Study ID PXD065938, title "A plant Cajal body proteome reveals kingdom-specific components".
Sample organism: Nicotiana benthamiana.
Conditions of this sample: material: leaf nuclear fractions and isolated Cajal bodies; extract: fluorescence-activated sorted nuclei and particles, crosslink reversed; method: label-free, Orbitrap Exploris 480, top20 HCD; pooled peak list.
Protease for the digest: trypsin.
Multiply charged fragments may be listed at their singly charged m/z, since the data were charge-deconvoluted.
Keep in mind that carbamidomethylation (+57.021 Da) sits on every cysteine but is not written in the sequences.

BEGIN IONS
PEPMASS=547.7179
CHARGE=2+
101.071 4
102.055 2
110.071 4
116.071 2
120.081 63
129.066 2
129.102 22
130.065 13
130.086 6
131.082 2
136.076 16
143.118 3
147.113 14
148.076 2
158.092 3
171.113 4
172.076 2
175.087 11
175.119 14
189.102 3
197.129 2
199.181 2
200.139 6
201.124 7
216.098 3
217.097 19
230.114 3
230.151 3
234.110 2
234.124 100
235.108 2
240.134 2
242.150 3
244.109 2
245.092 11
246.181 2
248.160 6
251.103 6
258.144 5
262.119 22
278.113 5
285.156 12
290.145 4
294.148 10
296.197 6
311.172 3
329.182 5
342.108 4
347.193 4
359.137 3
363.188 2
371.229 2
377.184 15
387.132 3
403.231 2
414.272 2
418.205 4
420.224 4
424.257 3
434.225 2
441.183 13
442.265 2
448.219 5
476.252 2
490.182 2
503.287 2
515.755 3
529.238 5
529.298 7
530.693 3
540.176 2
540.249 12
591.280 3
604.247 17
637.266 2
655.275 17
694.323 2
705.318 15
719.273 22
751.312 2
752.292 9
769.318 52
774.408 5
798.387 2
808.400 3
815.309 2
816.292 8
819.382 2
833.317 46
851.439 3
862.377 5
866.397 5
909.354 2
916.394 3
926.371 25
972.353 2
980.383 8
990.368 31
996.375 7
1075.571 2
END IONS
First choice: NFNDYM[Oxidation]M[Oxidation]K
Reliability: 0.99
Mods: oxidation on M6 and oxidation on M7
Molecular formula: C46H67N11O16S2
Share of listed intensity explained: 57%
Ions assigned:
147.11: y1
294.15: y2
441.18: y3
604.25: y4
719.27: y5
833.32: y6
980.38: y7
262.12: b2
129.10: y1-H2O
130.09: y1-NH3
230.15: y2-CH4SO
377.18: y3-CH4SO
540.25: y4-CH4SO
655.28: y5-CH4SO
769.32: y6-CH4SO
815.31: y6-H2O
816.29: y6-NH3
244.11: b2-H2O
245.09: b2-NH3
359.14: b3-NH3
234.12: a2
540.18: internal NDYM[Oxidation]
120.08: imm. F
136.08: imm. Y